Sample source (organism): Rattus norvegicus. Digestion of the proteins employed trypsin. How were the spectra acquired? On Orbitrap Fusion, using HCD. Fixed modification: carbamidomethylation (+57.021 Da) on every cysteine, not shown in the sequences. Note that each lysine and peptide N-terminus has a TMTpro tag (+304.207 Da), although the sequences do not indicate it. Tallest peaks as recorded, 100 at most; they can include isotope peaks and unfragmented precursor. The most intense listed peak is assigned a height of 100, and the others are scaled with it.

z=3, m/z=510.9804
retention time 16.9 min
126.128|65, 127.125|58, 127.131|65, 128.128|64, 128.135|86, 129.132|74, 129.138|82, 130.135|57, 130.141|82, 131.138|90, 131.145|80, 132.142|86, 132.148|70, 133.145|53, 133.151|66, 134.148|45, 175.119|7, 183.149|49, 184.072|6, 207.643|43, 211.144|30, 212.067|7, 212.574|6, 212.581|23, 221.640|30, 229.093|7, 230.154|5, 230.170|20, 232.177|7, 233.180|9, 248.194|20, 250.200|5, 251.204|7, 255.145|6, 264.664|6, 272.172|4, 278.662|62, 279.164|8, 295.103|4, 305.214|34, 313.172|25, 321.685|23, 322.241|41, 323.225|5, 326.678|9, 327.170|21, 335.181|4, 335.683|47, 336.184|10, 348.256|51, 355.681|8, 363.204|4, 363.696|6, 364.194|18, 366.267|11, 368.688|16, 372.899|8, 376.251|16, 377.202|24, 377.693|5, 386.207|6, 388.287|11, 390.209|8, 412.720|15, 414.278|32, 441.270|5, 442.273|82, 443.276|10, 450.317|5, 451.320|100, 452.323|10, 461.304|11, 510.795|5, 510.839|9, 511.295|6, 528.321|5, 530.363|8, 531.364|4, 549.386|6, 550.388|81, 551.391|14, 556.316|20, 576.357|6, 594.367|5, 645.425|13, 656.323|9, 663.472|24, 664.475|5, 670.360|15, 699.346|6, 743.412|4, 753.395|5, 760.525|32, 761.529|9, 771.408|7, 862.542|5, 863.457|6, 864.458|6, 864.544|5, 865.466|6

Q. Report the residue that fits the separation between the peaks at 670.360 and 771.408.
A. A difference of 101.048 is observed; it matches threonine (T), residue mass 101.048.

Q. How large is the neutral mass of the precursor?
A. By the relation M = (m/z − 1.00728) × 3, M is 1529.919 Da.

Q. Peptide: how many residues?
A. Residue count: 8.

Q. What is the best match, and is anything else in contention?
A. HNNTPLVK
Assignment confidence: 0.99

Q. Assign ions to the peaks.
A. y1+ = 451.320, reporter = 131.138, reporter = 128.135, reporter = 132.142, reporter = 129.138, b1+ = 442.273, reporter = 130.141, y2+ = 550.388, reporter = 131.145, reporter = 129.132, reporter = 132.148, reporter = 133.151, reporter = 127.131, reporter = 126.128, reporter = 128.128, b2++ = 278.662, reporter = 127.125, reporter = 130.135, reporter = 133.145, int(PL-CO) = 183.149, b3++ = 335.683, reporter = 134.148, whole tag = 305.214, y4+ = 760.525, a1+ = 414.278, b1++ = 221.640, int(PL) = 211.144, b4-H2O++ = 377.202, y3+ = 663.472, b3-NH3++ = 327.170, b2+ = 556.316, b3+ = 670.360, y2+ isotope = 551.391, b1+ isotope = 443.276, y1+ isotope = 452.323, b3++ isotope = 336.184, b3-H2O++ = 326.678, y4+ isotope = 761.529, b2++ isotope = 279.164, int(NN) = 229.093, b4+ = 771.408, b4++ = 386.207, a2+ = 528.321, y3+ isotope = 664.475, b4-NH3++ = 377.693, b4-H2O+ = 753.395, a4+ = 743.412

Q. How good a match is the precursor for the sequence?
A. The theoretical m/z is 510.9798, which gives an error of +1.2 ppm.

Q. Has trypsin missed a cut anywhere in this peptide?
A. None were missed.

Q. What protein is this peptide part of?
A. Metabotropic glutamate receptor 3 (Grm3, P31422), residues 601 to 608.

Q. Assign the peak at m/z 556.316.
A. m/z 556.316: b2+, the first 2 residues (HN), charge 1+.